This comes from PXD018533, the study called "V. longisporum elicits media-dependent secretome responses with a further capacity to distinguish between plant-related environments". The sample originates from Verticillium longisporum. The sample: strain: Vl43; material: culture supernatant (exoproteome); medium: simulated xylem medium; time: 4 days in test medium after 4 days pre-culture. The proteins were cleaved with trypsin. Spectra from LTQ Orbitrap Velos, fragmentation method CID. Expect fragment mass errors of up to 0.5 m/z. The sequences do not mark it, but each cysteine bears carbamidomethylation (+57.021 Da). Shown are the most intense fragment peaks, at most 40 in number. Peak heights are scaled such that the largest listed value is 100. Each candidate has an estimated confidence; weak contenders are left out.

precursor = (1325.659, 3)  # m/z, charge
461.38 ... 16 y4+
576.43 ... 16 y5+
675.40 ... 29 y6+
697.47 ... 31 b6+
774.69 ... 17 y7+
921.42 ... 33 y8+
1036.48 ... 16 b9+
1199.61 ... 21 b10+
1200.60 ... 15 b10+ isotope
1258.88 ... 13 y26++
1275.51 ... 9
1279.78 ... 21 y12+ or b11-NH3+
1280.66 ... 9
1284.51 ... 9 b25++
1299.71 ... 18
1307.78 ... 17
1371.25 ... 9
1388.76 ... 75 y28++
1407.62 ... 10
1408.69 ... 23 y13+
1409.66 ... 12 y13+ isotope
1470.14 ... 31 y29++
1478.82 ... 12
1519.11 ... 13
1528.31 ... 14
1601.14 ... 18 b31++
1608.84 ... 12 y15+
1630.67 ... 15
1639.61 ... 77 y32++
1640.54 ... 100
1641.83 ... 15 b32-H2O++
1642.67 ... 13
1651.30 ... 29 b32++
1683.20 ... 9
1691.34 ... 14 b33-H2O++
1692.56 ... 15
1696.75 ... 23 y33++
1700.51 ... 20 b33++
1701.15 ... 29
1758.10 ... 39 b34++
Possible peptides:
  LKNDILPLEYPYGTASTTGGSTSTVEGSDVFVVN(deam)GQTR	85%
  something unlisted	15%
Chemical formula: C173H272N44O63 | Calculated monoisotopic mass: 3973.9433 Da | Share of listed intensity explained: 68% | Bond coverage: 12 of 37 | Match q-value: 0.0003 | Residues whose order the peaks leave open: L1-I5, P7-E9, P11-Y12, G13-S23, T24-V25, E26-V30, G35-R38